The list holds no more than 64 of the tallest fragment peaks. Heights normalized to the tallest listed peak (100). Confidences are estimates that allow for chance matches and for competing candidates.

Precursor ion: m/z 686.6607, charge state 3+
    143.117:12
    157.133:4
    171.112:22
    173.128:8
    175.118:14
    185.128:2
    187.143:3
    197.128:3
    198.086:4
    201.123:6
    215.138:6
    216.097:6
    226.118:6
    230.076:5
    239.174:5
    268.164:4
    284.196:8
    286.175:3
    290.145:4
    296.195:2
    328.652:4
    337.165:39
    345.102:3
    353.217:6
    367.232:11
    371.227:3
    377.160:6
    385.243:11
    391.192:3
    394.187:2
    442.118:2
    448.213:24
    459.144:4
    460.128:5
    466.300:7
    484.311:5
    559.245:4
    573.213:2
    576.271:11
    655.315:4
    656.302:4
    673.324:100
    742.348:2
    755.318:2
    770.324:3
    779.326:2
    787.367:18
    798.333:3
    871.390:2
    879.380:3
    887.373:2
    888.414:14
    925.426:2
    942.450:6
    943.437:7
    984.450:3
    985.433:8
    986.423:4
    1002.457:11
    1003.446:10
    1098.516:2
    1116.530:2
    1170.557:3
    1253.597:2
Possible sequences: {"VAITVNDN[Deamidated]DLNTNPQGTDR": "40%", "VAITVNDNDLN[Deamidated]TNPQGTDR": "30%", "VAITVN[Deamidated]DNDLNTNPQGTDR": "25%"}
The peaks do not settle the modification site.
Peaks accounted for for the leading candidate: 673.324 y6 | 337.165 y6²⁺ | 448.213 y4 | 171.112 b2 | 787.367 y7 | 888.414 y8 | 175.118 y1 | 143.117 a2 | 367.232 b4-H2O | 385.243 b4 | 1002.457 y9 | 576.271 y5 | 284.196 b3 | 985.433 y9-NH3 | 173.128 internal-TV-CO | 943.437 b9 | 466.300 b5-H2O | 215.138 internal-IT | 226.118 internal-PQ | 201.123 internal-TV | 216.097 y4-NH3²⁺ | 230.076 internal-ND | 460.128 internal-NDN[Deamidated]D | 484.311 b5 | 559.245 y5-NH3 | 157.133 internal-AI-CO | 655.315 y6-H2O | 328.652 y6-NH3²⁺ | 268.164 internal-AIT-H2O | 290.145 y2 | 656.302 y6-NH3 | 984.450 y9-H2O | 286.175 internal-AIT | 1170.557 b11 | 879.380 y16-NH3²⁺ | 197.128 internal-IT-H2O | 345.102 internal-NDN[Deamidated] | 391.192 y3 | 187.143 internal-IT-CO | 394.187 y7²⁺ | 871.390 y8-NH3 | 779.326 y14-NH3²⁺ | 925.426 b9-H2O | 1253.597 b12-H2O | 185.128 internal-AI | 1098.516 y10-NH3

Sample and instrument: The sample was obtained from Nitrososphaera viennensis EN76. The sample: strain: EN76; material: membrane protein complex (ammonia monooxygenase band); treatment: DSSO cross-linking; medium: freshwater medium with ammonium chloride and pyruvate, continuous culture; extract: DDM membrane extract, BN-PAGE band 7. Digestion protease: trypsin. Spectra were acquired by HCD fragmentation; the instrument was Q Exactive HF.